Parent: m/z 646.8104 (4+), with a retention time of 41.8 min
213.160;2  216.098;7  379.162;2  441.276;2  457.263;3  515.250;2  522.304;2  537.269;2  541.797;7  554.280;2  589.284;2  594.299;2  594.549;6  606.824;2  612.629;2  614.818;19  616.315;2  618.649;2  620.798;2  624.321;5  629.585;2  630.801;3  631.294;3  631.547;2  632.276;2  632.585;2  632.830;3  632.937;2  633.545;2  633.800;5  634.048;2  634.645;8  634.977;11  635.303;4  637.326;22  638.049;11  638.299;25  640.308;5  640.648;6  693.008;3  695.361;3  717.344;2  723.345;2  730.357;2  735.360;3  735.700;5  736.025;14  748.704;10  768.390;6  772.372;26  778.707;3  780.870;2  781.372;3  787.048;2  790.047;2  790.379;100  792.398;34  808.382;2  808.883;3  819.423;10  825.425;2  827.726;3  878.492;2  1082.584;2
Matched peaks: 537.269 is y4; 723.345 is y5 +W; 612.629 is y15 3+; 693.008 is y17 3+ +QL; 736.025 is y18 3+ +E; 790.379 is y19 3+ +Y; 216.098 is b2 +SQ; 379.162 is b3 +Y
Sequence: SQYEQLAEQNRKDAEAWFNEK (outside chance)
Neutral mass: 2583.212 Da

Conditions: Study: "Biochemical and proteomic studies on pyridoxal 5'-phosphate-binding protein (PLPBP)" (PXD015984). Organism: Homo sapiens. Sample conditions: treatment: DSSO cross-linking. Protein digestion was performed with trypsin. The measurements used Orbitrap Fusion ETD as the mass spectrometer and CID for fragmentation.